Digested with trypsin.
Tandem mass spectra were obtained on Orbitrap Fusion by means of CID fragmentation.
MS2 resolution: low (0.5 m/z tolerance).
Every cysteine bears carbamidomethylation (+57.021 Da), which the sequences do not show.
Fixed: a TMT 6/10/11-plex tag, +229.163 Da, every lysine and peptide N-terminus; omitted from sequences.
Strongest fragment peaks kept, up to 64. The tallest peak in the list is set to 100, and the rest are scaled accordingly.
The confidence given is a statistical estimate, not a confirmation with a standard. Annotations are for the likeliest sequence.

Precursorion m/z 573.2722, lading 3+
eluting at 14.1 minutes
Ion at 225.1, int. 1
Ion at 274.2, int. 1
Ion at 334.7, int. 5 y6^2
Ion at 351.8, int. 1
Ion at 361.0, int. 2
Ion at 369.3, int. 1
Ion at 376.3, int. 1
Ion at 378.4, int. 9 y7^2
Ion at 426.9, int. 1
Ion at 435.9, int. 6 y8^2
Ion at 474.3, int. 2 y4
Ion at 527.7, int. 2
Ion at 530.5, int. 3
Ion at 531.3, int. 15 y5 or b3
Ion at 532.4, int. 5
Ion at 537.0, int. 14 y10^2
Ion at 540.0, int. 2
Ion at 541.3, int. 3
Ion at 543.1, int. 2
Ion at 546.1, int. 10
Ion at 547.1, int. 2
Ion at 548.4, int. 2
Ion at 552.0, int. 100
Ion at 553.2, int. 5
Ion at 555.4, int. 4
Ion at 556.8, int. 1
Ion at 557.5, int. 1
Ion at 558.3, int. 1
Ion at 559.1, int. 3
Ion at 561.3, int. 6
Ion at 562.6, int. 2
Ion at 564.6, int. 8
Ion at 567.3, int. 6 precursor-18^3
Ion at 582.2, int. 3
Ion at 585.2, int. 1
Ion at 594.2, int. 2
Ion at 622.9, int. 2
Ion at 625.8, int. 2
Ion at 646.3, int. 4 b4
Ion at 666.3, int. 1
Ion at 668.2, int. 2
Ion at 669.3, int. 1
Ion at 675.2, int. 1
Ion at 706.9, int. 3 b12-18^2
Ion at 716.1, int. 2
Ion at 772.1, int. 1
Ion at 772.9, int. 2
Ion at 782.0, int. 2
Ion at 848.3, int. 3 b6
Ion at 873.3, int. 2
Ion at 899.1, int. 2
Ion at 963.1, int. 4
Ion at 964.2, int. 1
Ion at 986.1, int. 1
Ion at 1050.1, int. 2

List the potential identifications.
GPM[Oxidation]DSDDSHGSVLR, 99%

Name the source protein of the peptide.
ATP-dependent (S)-NAD(P)H-hydrate dehydratase (NAXD, Q8IW45), residues 220 to 233.

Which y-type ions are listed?
y4, y6, y7, y8 and y10.